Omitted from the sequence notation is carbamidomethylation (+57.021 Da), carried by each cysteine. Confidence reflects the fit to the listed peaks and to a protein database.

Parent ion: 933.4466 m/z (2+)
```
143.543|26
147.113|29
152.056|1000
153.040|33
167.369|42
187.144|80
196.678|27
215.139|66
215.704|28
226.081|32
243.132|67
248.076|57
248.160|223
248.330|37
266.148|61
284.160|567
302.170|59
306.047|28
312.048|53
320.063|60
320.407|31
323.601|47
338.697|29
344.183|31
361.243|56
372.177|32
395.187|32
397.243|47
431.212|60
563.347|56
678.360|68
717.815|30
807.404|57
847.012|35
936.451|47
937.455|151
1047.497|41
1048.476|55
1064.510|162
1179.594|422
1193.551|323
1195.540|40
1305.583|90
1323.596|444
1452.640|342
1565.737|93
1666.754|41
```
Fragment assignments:
147.113: y1
248.160: y2
361.243: y3
678.360: y6
807.404: y7
936.451: y8
1064.510: y9
1193.551: y10
302.170: b3
717.815: y12-NH3++
284.160: b3-H2O
397.243: b4-H2O
344.183: TLE internal
372.177: LEE internal
431.212: STLE internal
Match: ISTLEEEQEEDTTITK (very strong, 99%)
Modifications: none | Elemental formula: C77H128N18O35 | Monoisotopic mass: 1864.8789 Da | Precursor error: -0.2 ppm | Intensity explained: 33% | Bonds covered: 9 of 15 | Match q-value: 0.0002 | From protein: Guanyl-specific ribonuclease pgl-3 (pgl-3, G5EBV6) | Location: 556-571

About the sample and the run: The sample originates from Caenorhabditis elegans. Digestion: trypsin. Mass spectrometer used: Q Exactive. Charge deconvolution was applied to those fragments whose charge was readable.